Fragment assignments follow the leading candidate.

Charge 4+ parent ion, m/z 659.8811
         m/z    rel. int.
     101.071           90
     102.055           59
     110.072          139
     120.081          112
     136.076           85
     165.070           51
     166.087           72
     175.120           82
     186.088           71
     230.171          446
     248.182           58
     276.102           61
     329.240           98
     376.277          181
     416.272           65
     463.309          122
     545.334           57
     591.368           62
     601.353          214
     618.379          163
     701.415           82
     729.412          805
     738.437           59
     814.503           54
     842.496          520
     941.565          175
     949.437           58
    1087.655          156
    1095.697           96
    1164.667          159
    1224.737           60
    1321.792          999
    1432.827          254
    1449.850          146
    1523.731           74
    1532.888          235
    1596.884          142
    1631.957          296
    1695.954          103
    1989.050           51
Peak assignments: 101.071 -> imm Q; 102.055 -> imm E; 120.081 -> imm F; 186.088 -> internal QG; 230.171 -> tag ion; 276.102 -> internal M[Oxidation]Q; 329.240 -> b1; 376.277 -> y1; 416.272 -> b2; 463.309 -> y2; 591.368 -> y3; 601.353 -> b4; 701.415 -> a5; 729.412 -> b5; 738.437 -> y4; 814.503 -> a6; 842.496 -> b6; 941.565 -> b7; 1095.697 -> y5; 1224.737 -> y6; 1321.792 -> y7; 1432.827 -> y8-NH3; 1449.850 -> y8; 1532.888 -> y9-CH4SO; 1596.884 -> y9; 1631.957 -> y10-CH4SO; 1695.954 -> y10
Peptide: [TMT6plex]-VSQGQLVVM[Oxidation]QPEK[TMT6plex]FQSK[TMT6plex]
Conf.: firm, 99%
PTMs: a TMT 6/10/11-plex tag on the N-terminus, oxidation on M9, a TMT 6/10/11-plex tag on K13 and a TMT 6/10/11-plex tag on K17
Formula: C109[13C]12H201N26[15N]3O33S
Theoretical neutral mass: 2635.4976 Da
Backbone bonds with an ion: 15 of 16
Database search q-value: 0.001
Source protein: Protein disulfide-isomerase A4 (PDIA4, P13667)
Measured neutral mass: 2635.495 Da

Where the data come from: Species: Homo sapiens. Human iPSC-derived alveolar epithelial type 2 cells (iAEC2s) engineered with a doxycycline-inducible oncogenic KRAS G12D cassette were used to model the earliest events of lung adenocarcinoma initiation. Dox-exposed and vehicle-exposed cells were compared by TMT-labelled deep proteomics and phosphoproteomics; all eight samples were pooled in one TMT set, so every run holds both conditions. Recorded for this sample: strain: iPSC line with NKX2-1 GFP and SFTPC tdTomato reporters; material: iPSC-derived alveolar epithelial type 2 cells; genotype: doxycycline-inducible KRAS G12D in AAVS1; extract: whole proteome; tmt mix: doxycycline vs vehicle. The protease used was trypsin. Recorded on Q Exactive HF-X. These are deconvoluted peaks, so an ion of higher charge, the precursor included, can appear at its 1+ m/z.